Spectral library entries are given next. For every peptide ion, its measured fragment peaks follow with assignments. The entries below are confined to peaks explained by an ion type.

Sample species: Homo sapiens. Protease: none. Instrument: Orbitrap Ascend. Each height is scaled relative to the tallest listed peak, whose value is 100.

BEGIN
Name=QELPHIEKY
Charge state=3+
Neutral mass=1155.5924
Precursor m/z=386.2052
|| M/Z || relative abundance % || Annotation ||
|| 110.071 || 41 || imm(H) ||
|| 136.076 || 100 || imm(Y) ||
|| 240.097 || 8 || b2-H2O ||
|| 241.083 || 9 || b2-NH3 ||
|| 294.150 || 11 || b5-H2O^2 ||
|| 310.176 || 12 || y2 ||
|| 345.185 || 18 || y5^2 ||
|| 353.182 || 11 || b3-H2O ||
|| 439.219 || 6 || y3 ||
|| 450.236 || 9 || b4-H2O ||
|| 488.266 || 7 || b8^2 ||
|| 552.301 || 11 || y4 ||
|| 587.292 || 9 || b5-H2O ||
|| 588.281 || 5 || b5-NH3 ||
|| 689.362 || 10 || y5 ||
|| 786.413 || 62 || y6 ||
END
Confidence: 99%